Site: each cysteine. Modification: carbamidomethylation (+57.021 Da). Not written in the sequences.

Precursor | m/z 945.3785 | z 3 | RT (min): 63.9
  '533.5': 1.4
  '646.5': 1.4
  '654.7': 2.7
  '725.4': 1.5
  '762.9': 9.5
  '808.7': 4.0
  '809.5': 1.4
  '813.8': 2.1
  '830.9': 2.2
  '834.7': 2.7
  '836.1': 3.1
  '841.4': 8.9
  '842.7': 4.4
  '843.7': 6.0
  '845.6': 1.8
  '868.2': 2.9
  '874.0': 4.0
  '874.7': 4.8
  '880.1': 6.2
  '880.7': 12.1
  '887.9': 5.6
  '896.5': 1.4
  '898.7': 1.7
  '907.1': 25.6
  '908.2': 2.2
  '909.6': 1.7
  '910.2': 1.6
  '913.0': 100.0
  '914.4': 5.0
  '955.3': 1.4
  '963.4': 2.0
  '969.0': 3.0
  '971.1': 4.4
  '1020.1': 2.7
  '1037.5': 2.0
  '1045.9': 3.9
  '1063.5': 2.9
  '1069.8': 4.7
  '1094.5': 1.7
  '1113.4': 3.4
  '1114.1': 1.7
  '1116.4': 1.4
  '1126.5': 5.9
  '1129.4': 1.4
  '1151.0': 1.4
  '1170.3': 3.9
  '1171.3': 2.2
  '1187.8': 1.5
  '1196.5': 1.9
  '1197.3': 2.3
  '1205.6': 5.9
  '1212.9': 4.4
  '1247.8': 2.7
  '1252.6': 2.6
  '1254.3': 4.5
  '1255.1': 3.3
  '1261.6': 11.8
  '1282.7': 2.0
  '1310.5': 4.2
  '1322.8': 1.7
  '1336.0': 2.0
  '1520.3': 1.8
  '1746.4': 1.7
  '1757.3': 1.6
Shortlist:
- TLLS(+79.97)DT(+79.97)ETECGCDDSKTDISWLK (confidence 0.45)
- TLLS(+79.97)DTET(+79.97)ECGCDDSKTDISWLK (confidence 0.20)
- TLLS(+79.97)DTETECGCDDS(+79.97)KTDISWLK (confidence 0.15)
Positional isomers that this scan does not fully resolve.
Assigned peaks (best match): 654.7 -> y11++ | 762.9 -> y13++ | 841.4 -> y21-H3PO4+++ | 842.7 -> y14++ | 907.1 -> y15++ | 913.0 -> parent-H3PO4+++ | 1037.5 -> b17++ | 1045.9 -> b18-H3PO4++ | 1170.3 -> y19++ | 1261.6 -> y21-H3PO4++

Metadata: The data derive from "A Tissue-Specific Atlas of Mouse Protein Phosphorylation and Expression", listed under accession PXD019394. Derived from Mus musculus. Sample details: run type: fraction series; material: testis; extract: phosphopeptides, SCX-IMAC enrichment; fraction: 4. Digestion enzyme: trypsin. Recorded with CID fragmentation (instrument: LTQ Orbitrap). Fragment m/z values are accurate only to about 0.5.